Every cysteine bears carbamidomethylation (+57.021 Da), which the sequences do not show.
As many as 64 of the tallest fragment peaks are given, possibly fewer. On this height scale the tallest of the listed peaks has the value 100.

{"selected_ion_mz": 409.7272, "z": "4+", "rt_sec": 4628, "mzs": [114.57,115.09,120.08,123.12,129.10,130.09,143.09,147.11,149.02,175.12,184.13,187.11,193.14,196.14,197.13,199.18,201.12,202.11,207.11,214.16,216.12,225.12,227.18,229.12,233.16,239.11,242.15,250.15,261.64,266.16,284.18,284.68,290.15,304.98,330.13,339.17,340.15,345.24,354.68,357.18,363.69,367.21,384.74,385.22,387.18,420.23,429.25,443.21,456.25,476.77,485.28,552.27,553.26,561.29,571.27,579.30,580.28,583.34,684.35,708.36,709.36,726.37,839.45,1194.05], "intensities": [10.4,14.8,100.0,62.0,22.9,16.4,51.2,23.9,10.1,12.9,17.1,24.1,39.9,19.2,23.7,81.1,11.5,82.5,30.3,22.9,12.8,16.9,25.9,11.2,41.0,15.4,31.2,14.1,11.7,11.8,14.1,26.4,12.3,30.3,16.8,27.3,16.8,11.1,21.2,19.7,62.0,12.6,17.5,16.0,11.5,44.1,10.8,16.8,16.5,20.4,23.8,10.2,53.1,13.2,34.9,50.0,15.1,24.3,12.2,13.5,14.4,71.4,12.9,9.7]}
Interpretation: QLDVDILIFGHTHK
Est. probability: 99%
Modified residues: none | Formula: C75H118N20O21 | Share of listed intensity explained: 57% | Bonds covered: 11 of 13 | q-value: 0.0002 | Precursor neutral mass: 1634.880 Da | Residues the ladder does not order: Q1-L2, T12-H13
Peak annotations: 120.08 (immonium F) | 129.10 (y1-H2O) | 130.09 (y1-NH3) | 147.11 (y1) | 199.18 (IL-CO internal) | 201.12 (LD-CO internal) | 214.16 (a2) | 225.12 (b2-NH3) | 227.18 (IL internal) | 229.12 (LD internal) | 239.11 (HT internal) | 242.15 (b2) | 261.64 (y4^2) | 266.16 (y2-H2O) | 290.15 (y5^2) | 330.13 (DVD internal) | 339.17 (b3-H2O) | 340.15 (b3-NH3) | 354.68 (y6-H2O^2) | 357.18 (b3) | 363.69 (y6^2) | 367.21 (y3-H2O) | 385.22 (y3) | 420.23 (y7^2) | 456.25 (b4) | 476.77 (y8^2) | 553.26 (b5-H2O) | 561.29 (y5-H2O) | 571.27 (b5) | 579.30 (y5) | 684.35 (b6) | 708.36 (y6-H2O) | 726.37 (y6) | 839.45 (y7)

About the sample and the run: Peptides were generated by digestion with trypsin. The peptide ions were fragmented by HCD; the mass spectrometer was Q Exactive HF-X.